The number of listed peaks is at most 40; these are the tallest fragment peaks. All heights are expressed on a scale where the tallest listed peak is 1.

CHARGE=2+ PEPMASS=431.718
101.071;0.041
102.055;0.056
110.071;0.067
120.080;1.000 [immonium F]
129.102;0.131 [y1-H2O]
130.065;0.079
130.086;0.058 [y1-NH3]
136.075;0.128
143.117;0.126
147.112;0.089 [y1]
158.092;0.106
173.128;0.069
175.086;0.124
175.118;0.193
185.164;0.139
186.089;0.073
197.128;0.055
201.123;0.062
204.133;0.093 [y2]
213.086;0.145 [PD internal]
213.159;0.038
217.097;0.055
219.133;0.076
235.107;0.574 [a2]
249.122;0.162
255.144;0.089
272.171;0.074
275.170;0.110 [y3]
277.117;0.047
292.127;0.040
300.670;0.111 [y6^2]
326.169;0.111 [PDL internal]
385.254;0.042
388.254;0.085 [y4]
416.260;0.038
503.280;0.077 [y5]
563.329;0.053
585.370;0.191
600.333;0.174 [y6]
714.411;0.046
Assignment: DFPDLAGK
Chance of being right: 0.99
PTMs: none | Chemical formula: C39H59N9O13 | Residues whose order the peaks leave open: D1-F2

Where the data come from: Digestion enzyme: trypsin. The measurements used Q Exactive HF as the mass spectrometer and HCD for fragmentation.